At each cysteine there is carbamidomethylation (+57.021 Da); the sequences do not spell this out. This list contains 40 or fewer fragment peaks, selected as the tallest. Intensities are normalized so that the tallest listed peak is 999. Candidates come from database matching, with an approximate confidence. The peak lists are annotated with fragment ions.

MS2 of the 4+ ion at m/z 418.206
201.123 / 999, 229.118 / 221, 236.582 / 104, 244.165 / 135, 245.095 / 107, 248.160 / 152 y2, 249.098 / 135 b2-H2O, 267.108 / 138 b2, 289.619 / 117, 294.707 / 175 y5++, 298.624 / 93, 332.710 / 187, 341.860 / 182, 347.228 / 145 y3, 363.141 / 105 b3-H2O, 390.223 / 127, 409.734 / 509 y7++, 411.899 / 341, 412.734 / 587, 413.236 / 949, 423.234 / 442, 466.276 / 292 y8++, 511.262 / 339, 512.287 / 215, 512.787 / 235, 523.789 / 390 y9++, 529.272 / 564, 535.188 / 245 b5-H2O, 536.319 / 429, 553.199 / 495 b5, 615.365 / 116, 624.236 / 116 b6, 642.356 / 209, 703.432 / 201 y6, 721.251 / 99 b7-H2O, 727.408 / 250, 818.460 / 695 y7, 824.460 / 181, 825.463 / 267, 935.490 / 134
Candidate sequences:
#1 EHNDGADIDDLKVTK (confident)
Mods: none; Formula: C69H112N20O28; Explained intensity: 34%; Bond coverage: 9 of 14; Measured neutral mass: 1668.795 Da; Order not shown by the fragments: E1-H2, N3-G5, L11-K12, T14-K15

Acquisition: The digestion used trypsin. These are HCD spectra acquired on Orbitrap Exploris 480.